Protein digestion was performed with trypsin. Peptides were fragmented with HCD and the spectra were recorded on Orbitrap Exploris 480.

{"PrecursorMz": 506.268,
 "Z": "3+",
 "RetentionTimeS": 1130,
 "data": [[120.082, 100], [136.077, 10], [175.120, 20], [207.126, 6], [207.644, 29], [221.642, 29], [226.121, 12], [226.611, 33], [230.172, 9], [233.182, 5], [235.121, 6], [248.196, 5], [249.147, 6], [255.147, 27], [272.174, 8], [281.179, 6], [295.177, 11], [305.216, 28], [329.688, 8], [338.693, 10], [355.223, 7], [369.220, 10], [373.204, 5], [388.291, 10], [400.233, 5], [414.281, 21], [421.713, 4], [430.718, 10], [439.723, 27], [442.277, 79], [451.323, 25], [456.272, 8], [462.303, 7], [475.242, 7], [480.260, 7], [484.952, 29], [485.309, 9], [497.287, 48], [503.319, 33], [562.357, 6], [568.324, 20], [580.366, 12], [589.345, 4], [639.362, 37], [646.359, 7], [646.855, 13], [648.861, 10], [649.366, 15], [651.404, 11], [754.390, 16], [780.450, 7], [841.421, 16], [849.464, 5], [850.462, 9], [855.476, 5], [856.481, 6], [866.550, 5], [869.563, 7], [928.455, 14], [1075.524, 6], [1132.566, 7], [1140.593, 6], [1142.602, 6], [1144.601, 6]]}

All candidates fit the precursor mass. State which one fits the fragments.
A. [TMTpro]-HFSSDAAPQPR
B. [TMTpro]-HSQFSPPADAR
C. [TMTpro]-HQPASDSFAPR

Pick A, [TMTpro]-HFSSDAAPQPR. The matched b and y ions number 18 for A, 5 for B and 5 for C.

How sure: near certain, 99%
Annotation:
120.082 F immonium
175.120 y1+
221.642 b1++
226.121 int PQ
249.147 y4++
255.147 y2-NH3+
272.174 y2+
295.177 b2++
305.216 tag ion
329.688 b3-H2O++
338.693 b3++
373.204 b4-H2O++
400.233 y3+
414.281 a1+
430.718 b5-H2O++
439.723 b5++
442.277 b1+
475.242 b6++
480.260 y4-NH3+
497.287 y4+
568.324 y5+
589.345 b2+
639.362 y6+
754.390 y7+
841.421 y8+
928.455 y9+
1075.524 y10+